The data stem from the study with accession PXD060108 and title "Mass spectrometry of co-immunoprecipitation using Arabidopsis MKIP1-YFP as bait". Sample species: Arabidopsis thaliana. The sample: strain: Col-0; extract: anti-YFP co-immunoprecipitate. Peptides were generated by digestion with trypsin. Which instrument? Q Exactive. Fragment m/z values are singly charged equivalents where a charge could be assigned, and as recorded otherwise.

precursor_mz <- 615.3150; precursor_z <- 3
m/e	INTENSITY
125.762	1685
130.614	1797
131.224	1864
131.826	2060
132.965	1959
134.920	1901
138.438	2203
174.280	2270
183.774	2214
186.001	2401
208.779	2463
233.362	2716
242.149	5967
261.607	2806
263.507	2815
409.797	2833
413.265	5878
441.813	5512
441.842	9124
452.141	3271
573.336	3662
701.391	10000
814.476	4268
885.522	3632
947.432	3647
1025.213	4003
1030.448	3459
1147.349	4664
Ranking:
1. LQMQQQDSAIQNLQAK - 0.90
Modifications: none; Theoretical neutral mass: 1842.9258 Da; Bond coverage: 5 of 15; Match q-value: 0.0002; Observed mass: 1842.923 Da
Matched peaks:
ion	m/z
y5	573.336
y6	701.391
y7	814.476
y8	885.522
b2	242.149
b9	1030.448